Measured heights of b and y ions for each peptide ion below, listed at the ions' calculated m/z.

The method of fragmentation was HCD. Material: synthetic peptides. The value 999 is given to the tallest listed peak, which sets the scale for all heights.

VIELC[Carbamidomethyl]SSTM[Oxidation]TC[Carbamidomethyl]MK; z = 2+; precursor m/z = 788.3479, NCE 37
147.113 418 y1
213.160 999 b2
278.153 78 y2
342.202 687 b3
438.184 306 y3
539.232 414 y4
686.267 166 y5
787.315 103 y6
874.347 105 y7
961.379 348 y8
1121.409 288 y9
1234.493 73 y10

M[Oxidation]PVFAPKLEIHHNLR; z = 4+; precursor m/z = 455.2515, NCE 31
175.119 621 y1
270.156 785 y4 2+
288.203 110 y2
338.686 402 y5 2+
395.228 376 y6 2+
402.246 549 y3
419.579 631 y10 3+
427.234 69 b11 3+
443.258 250 y11 3+
459.749 229 y7 2+
491.232 70 b4
492.281 200 y12 3+
516.291 999 y8 2+
539.305 759 y4
557.654 236 y14 3+
580.338 352 y9 2+
628.865 786 y10 2+
664.383 406 y11 2+
676.364 323 y5
737.917 344 y12 2+
789.448 178 y6
918.490 83 y7
1031.574 105 y8

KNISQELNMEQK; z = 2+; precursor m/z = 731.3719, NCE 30
147.113 295 y1
243.145 214 b2
275.171 414 y2
356.229 381 b3
404.214 173 y3
443.261 96 b4
464.248 62 b8 2+
529.769 60 b9 2+
535.254 197 y4
571.320 192 b5
594.290 16 b10 2+
649.297 351 y5
658.319 42 b11 2+
667.324 69 y11 2+
700.362 172 b6
762.381 267 y6
813.446 185 b7
891.424 373 y7
927.489 228 b8
1019.483 231 y8
1058.530 212 b9
1106.515 999 y9
1187.573 400 b10
1219.599 444 y10
1315.631 158 b11
1333.642 540 y11

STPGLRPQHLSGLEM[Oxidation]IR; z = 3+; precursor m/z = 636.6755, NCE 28
175.119 13 y1
189.087 185 b2
435.238 12 y3
467.755 12 y8 2+
487.762 97 b9 2+
536.284 29 y9 2+
544.304 77 b10 2+
564.281 35 y4
587.820 26 b11 2+
616.331 28 b12 2+
648.840 13 y11 2+
677.365 25 y5
726.891 14 y12 2+
734.387 72 y6
737.394 10 b14 2+
783.433 33 y13 2+
811.943 123 y14 2+
821.419 319 y7
837.458 16 b8
860.470 999 y15 2+
934.503 75 y8
974.517 48 b9

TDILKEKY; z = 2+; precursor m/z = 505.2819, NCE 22
182.081 559 y1
217.082 772 b2
310.176 157 y2
330.166 520 b3
397.245 951 y6 2+
414.745 401 b7 2+
439.219 188 y3
443.250 221 b4
454.758 260 y7 2+
567.314 524 y4
571.345 59 b5
680.398 999 y5
700.388 273 b6
793.482 782 y6
828.483 503 b7
908.509 113 y7

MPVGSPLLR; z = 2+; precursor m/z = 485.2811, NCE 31
175.119 54 y1
229.101 84 b2
249.674 13 y4 2+
288.203 10 y2
293.190 9 y5 2+
328.169 159 b3
385.190 20 b4
401.287 9 y3
419.761 614 y8 2+
472.222 5 b5
498.340 170 y4
585.372 81 y5
642.393 999 y6
741.462 627 y7
838.515 481 y8

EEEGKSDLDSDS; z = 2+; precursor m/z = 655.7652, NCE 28
106.050 464 y1
221.077 999 y2
259.092 411 b2
308.109 248 y3
388.135 64 b3
423.136 101 y4
573.251 88 b5
775.310 92 b7
866.374 126 y8
888.395 173 b8
923.395 354 y9
1003.421 255 b9
1052.438 449 y10
1090.453 88 b10
1205.480 69 b11

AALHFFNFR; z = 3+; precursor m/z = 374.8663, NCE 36
143.081 96 b2
175.119 344 y1
322.187 305 y2
393.224 25 b4
434.217 132 y6 2+
436.230 153 y3
583.299 586 y4
730.367 999 y5
867.426 104 y6
980.510 7 y7

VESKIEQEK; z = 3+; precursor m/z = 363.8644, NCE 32
147.113 574 y1
229.118 142 b2
276.155 276 y2
387.721 200 y6 2+
404.214 203 y3
431.237 189 y7 2+
495.759 31 y8 2+
533.257 625 y4
557.329 36 b5
646.341 999 y5
774.436 131 y6
861.468 42 y7

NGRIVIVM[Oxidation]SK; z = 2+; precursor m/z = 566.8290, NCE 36
147.113 441 y1
234.145 655 y2
270.666 40 b5 2+
327.208 69 b6 2+
328.173 136 b3
376.742 23 b7 2+
381.180 205 y3
441.257 77 b4
480.249 92 y4
509.808 24 y9 2+
540.325 483 b5
593.333 35 y5
653.409 999 b6
692.401 27 y6
752.478 958 b7
899.513 181 b8
986.545 79 b9

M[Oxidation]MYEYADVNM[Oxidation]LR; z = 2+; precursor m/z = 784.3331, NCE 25
175.119 73 y1
279.083 734 b2
288.203 54 y2
435.238 68 y3
442.146 700 b3
499.242 46 y8 2+
549.281 290 y4
571.189 410 b4
645.295 73 y10 2+
648.350 249 y5
734.252 127 b5
763.377 514 y6
805.290 76 b6
834.414 803 y7
920.316 60 b7
997.477 999 y8
1019.385 21 b8
1126.520 729 y9
1289.583 946 y10
1420.624 62 y11

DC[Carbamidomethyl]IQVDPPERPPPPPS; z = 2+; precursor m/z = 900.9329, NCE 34
203.103 46 y2
276.065 427 b2
300.155 111 y3
389.149 143 b3
397.208 152 y4
494.261 68 y5
517.208 88 b4
535.785 50 y10 2+
591.314 119 y6
616.276 40 b5
702.832 13 b12 2+
747.415 32 y7
751.359 9 b13 2+
876.457 15 y8
973.510 60 y9
1070.563 999 y10
1185.590 62 y11
1210.552 34 b10
1284.658 23 y12
1307.605 9 b11
1412.717 9 y13

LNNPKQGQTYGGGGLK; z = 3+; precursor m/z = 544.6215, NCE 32
147.113 204 y1
216.134 130 y5 2+
228.134 592 b2
326.177 73 y7 2+
342.177 189 b3
431.261 86 y5
488.283 743 y6
533.270 404 y11 2+
597.317 261 y12 2+
629.812 106 b12 2+
645.844 999 y13 2+
651.346 474 y7
695.383 75 b6
702.865 381 y14 2+
743.376 94 b15 2+
752.394 448 y8
752.405 448 b7
759.887 527 y15 2+
880.452 133 y9
880.464 133 b8
937.474 202 y10
1065.532 192 y11